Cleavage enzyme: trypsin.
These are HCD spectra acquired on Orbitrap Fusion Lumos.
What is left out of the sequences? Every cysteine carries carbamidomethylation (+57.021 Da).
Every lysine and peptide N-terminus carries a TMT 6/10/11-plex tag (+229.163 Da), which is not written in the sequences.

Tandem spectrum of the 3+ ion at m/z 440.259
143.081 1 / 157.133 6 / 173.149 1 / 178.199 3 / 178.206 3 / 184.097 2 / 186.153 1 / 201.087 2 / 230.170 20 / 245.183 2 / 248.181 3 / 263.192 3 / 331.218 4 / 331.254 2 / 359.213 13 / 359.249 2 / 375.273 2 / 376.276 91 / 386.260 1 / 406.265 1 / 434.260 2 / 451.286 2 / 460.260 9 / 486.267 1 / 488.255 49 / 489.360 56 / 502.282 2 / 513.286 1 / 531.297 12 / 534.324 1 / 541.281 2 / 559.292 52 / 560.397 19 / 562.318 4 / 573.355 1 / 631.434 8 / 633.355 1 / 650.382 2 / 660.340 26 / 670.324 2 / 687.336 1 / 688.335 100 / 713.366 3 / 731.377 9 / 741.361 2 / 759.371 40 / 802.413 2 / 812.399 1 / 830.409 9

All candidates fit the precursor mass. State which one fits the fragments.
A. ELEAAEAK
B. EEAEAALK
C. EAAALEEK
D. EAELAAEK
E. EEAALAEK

Candidate B. How many b and y ions match? 2 for A, 11 for B, 2 for C, 3 for D and 4 for E.

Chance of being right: 0.99
Assigned peaks: internal AA (143.081); internal EA (201.087); tag ion (230.170); y(2)(2+) (245.183); a(1) (331.218); b(1) (359.213); y(1)-NH3 (359.249); y(1) (376.276); precursor-H2O(3+) (434.260); a(2) (460.260); b(2) (488.255); y(2) (489.360); a(3) (531.297); b(3)-H2O (541.281); b(3) (559.292); y(3) (560.397); y(4) (631.434); a(4) (660.340); b(4)-H2O (670.324); b(4) (688.335); a(5) (731.377); b(5)-H2O (741.361); b(5) (759.371); a(6) (802.413); b(6)-H2O (812.399); b(6) (830.409)